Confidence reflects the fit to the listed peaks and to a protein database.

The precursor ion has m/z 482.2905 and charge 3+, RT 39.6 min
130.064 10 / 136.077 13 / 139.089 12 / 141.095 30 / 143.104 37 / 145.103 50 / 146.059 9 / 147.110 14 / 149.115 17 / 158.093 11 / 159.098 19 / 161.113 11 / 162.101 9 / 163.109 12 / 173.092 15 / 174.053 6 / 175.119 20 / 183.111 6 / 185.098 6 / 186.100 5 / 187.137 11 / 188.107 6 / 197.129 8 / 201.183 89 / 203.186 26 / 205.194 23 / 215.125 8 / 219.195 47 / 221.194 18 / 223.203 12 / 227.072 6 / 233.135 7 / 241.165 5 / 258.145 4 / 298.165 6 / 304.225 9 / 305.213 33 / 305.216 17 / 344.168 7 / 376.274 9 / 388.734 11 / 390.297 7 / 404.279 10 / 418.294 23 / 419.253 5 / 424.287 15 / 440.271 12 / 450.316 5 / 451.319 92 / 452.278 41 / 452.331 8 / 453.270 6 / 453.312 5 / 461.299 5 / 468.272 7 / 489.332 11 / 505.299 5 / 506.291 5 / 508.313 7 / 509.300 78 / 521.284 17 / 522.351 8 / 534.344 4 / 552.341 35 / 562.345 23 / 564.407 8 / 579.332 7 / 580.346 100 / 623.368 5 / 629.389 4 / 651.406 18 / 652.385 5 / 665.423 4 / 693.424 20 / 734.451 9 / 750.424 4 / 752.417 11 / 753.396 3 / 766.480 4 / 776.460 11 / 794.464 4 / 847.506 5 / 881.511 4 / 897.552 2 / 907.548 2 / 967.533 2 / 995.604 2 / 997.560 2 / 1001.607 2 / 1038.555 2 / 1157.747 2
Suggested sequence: [+304.2054]-FGALTAEK[+304.2054]
Reliability: 95%
Molecular formula: C52[13C]14H109N15[15N]2O18 | Monoisotopic mass: 1443.8547 Da | Error: -3.5 ppm | Backbone bonds with an ion: 6 of 7 | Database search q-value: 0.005 | Protein's organism: Homo sapiens | Neutral mass: 1443.850 Da | Order not shown by the fragments: A6-E7
Marked peaks: 451.319: y1; 651.406: y3; 452.278: b1; 509.300: b2; 580.346: b3; 693.424: b4; 794.464: b5; 562.345: y2-H2O; 776.460: b5-H2O; 847.506: b6-H2O; 424.287: a1; 552.341: a3; 766.480: a5; 305.213: intact tag

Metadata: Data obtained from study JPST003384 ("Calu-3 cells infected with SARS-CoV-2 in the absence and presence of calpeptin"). The sample was taken from Homo sapiens. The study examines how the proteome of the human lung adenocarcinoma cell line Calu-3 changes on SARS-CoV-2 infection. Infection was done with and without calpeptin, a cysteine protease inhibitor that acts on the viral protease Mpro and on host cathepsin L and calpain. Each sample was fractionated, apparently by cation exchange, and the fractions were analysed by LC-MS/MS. Cleaved with trypsin. The measurements were made on TripleTOF 5600.